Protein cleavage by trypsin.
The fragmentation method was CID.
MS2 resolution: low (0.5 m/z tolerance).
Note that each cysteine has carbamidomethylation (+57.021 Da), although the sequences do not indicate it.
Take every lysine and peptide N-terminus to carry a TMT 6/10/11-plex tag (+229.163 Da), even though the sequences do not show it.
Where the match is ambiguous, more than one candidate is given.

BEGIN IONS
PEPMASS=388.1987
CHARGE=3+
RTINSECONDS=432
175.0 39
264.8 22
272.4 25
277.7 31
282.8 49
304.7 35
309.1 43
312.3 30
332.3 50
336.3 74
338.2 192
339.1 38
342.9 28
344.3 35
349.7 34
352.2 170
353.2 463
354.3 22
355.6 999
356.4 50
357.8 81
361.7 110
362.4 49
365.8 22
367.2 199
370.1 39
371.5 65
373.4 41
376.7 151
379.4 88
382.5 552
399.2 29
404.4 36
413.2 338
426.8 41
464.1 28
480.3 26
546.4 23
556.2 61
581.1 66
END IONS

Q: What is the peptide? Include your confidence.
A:
1) HSQQDYR [90%]

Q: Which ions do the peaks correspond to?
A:
mz,ion
175.0,y1
338.2,y2
355.6,b4²⁺ or y5²⁺
367.2,b1
382.5,p-H2O³⁺
413.2,b5²⁺
581.1,y4